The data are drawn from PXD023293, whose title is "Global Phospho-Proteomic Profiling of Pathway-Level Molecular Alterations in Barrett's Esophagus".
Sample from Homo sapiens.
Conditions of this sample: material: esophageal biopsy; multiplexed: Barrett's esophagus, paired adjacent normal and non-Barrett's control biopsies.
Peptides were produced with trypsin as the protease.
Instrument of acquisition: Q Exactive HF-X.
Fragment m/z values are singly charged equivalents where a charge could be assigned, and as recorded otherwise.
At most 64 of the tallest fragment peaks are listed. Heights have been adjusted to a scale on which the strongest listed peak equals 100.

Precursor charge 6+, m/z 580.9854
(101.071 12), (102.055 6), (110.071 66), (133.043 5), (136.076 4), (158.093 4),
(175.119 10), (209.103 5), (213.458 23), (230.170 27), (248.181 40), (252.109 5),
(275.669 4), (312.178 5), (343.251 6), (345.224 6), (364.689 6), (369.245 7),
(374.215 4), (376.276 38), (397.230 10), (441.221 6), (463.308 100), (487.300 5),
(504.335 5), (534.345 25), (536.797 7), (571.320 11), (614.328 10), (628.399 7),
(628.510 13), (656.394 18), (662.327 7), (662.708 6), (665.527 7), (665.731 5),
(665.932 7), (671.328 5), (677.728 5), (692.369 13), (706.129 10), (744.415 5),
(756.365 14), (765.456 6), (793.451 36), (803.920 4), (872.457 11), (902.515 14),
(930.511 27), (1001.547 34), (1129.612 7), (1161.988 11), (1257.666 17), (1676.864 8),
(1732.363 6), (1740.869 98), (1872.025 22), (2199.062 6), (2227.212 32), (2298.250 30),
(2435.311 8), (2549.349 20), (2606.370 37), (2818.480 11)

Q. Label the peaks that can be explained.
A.
y1 +K[+229.1629]: 376.276
y2 +S: 463.308
y3 +A: 534.345
b1 +[+229.1629]-L: 343.251
b5: 656.394
b6 +H: 793.451
b6^2+: 397.230
b7 +H: 930.511
b8 +A: 1001.547
b9^2+ +A: 536.797
b10 +G: 1129.612
b11 +Q: 1257.666
b15: 1872.025
b18 +LQN: 2227.212
b19 +A: 2298.250
b20 +H: 2435.311
b21 +N: 2549.349
b22 +G: 2606.370
a5: 628.399
a6: 765.456
a7: 902.515
int(AH): 209.103
int(HN): 252.109
Q immonium: 101.071
E immonium: 102.055
H immonium: 110.071
tag ion: 230.170

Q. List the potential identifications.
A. [+229.1629]-LGQGAHHAAGQAGK[+229.1629]ELQNAHNGVNQASK[+229.1629]
Match confidence: 0.99

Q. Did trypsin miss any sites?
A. Cleavage did not occur after K14; the total is 1.

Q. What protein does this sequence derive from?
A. Suprabasin (SBSN, Q6UWP8), residues 512 to 539.

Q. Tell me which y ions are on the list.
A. y1, y2 and y3.

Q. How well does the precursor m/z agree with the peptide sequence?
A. Theoretical m/z = 580.9857, thus error = -0.4 ppm.